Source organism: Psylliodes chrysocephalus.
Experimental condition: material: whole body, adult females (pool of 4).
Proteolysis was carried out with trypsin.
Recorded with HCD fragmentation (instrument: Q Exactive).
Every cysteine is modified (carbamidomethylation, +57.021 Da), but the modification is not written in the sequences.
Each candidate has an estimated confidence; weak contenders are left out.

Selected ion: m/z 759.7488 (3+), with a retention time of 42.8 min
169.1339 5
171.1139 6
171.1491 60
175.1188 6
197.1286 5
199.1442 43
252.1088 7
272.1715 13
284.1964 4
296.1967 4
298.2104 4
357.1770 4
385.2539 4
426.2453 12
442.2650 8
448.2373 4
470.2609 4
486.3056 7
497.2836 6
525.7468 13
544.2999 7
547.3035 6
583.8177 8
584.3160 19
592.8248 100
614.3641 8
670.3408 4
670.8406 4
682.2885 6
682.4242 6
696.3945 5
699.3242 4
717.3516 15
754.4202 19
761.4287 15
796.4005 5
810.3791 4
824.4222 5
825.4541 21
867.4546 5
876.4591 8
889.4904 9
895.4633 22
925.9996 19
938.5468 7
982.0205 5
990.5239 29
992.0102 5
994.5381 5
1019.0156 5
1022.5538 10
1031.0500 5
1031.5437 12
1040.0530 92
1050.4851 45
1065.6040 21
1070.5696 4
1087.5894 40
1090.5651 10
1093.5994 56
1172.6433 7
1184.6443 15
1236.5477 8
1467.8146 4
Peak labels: [(175.1188, "y1"), (272.1715, "y2"), (385.2539, "y3"), (486.3056, "y4"), (614.3641, "y5"), (761.4287, "y6"), (889.4904, "y7"), (990.5239, "y8"), (1087.5894, "y9"), (544.2999, "y9++"), (1184.6443, "y10"), (592.8248, "y10++"), (876.4591, "y15++"), (925.9996, "y16++"), (1040.0530, "y18++"), (199.1442, "b2"), (298.2104, "b3"), (682.4242, "b6"), (1022.5538, "b9"), (1093.5994, "b10"), (547.3035, "b10++"), (1070.5696, "y9-NH3"), (583.8177, "y10-H2O++"), (584.3160, "y10-NH3++"), (867.4546, "y15-H2O++"), (1031.0500, "y18-H2O++"), (1031.5437, "y18-NH3++"), (1172.6433, "b11-H2O"), (994.5381, "b18-H2O++"), (171.1491, "a2"), (1065.6040, "a10")]
Leading candidate: VVVEVRPENAPPTQFQTLPR
Confidence in the match: 0.99
Next best: none found
PTMs: none
Chemical formula: C102H165N29O30
Calculated monoisotopic mass: 2276.2277 Da
Mass error: -1.4 ppm
Bonds covered: 16 of 19
Protein's organism: Psylliodes chrysocephalus
Observed mass: 2276.225 Da